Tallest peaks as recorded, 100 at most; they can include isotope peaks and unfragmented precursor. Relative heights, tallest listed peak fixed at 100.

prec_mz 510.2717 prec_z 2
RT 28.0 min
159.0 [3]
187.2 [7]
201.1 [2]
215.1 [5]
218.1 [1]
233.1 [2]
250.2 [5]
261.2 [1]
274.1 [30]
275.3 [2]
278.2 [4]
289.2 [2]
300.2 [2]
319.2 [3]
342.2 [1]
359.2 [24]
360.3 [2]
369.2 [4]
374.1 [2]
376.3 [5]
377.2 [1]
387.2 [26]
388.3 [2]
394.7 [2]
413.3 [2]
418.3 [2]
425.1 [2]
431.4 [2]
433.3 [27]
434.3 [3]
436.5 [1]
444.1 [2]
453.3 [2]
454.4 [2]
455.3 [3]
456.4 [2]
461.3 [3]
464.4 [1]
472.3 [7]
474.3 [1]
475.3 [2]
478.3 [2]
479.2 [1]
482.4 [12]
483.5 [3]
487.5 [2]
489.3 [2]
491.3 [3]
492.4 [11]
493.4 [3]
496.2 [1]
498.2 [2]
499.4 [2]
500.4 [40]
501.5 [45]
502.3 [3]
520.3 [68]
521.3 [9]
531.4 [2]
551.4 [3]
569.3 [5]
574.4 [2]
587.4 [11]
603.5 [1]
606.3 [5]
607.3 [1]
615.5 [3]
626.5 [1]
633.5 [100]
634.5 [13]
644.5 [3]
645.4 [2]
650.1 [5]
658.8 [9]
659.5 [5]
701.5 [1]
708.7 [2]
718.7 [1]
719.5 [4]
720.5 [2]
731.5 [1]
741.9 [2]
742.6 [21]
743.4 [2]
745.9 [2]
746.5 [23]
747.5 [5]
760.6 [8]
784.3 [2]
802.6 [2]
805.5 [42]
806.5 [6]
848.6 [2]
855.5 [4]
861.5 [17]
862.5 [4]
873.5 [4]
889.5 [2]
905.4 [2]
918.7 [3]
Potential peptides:
* TGDILSGSAAK [0.99]
PTMs: none | Formula: C42H74N12O17 | Theoretical neutral mass: 1018.5295 Da | Error: -0.6 ppm | Protein match: Transcription termination factor Rho (rho, A0A1M5QG38) | Species: Butyrivibrio fibrisolvens | Observed mass: 1018.529 Da | Order not fixed by the main ion series: T1-G2, S8-A10
Fragment assignments: y4 = 376.3; y5 +G = 433.3; y6 +S = 520.3; y7 +L = 633.5; y8 +I = 746.5; y9 +D = 861.5; b2 +TG = 159.0; b3 +D = 274.1; b4 +I = 387.2; b5 +L = 500.4; b6 +S = 587.4; b10 = 873.5; b4-H2O = 369.2; b5-H2O = 482.4; b6-H2O = 569.3; b10-H2O = 855.5; a5 = 472.3; a4 or y4-NH3 = 359.2; precursor-H2O++ = 501.5; y4 13C = 377.2; b4 13C = 388.3; y5 13C = 434.3; b5-H2O 13C = 483.5; y6 13C = 521.3; y7 13C = 634.5; y8 13C = 747.5; y9 13C = 862.5

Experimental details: Experimental condition: medium: YCFA medium. The digest was prepared with trypsin. Fragmentation was done with CID. The fragment scans are low resolution (about ±0.5 m/z).